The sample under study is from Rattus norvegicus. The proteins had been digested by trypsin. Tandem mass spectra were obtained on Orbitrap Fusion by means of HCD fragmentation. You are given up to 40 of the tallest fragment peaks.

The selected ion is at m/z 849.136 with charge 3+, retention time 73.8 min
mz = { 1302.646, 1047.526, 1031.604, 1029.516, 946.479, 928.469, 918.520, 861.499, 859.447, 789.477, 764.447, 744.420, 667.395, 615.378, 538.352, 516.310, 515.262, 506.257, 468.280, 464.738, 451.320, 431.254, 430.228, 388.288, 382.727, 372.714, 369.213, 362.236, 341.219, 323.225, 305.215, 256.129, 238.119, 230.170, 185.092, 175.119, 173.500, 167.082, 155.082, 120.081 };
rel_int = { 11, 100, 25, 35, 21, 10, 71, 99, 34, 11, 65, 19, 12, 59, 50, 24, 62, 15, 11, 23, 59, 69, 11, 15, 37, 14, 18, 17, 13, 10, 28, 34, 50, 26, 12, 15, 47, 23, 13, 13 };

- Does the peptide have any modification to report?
  Yes. Present: a TMTpro tag on the N-terminus and a TMTpro tag on K20.

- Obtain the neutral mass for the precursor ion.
  By the relation M = (m/z − 1.00728) × 3, M is 2544.386 Da.

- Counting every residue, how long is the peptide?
  A total of 20 residues.

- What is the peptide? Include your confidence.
  (tmtpro)-GPGVEDSTPSALVIGPPESK(tmtpro) [high]

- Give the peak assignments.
  y1 (451.32), y2 (538.35), y3 (667.40), y4 (764.45), y4++ (382.73), y5 (861.50), y5++ (431.25), y6 (918.52), y7 (1031.60), b1 (362.24), b3 (516.31), b4 (615.38), b5 (744.42), b6 (859.45), b7 (946.48), b8 (1047.53), b11 (1302.65), b7-H2O (928.47), b8-H2O (1029.52), internal PG (155.08), internal PS-H2O (167.08), internal PS (185.09), internal PSA-H2O (238.12), internal PSA (256.13), internal PSAL (369.21), internal PSALV (468.28), cleaved tag (305.22)

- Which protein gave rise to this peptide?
  Rab11 family-interacting protein 5 (Rab11fip5, A0A0G2K1W1), residues 916 to 935.

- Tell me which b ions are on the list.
  b1, b3, b4, b5, b6, b7, b8 and b11.

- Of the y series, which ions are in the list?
  y1, y2, y3, y4, y5, y6 and y7.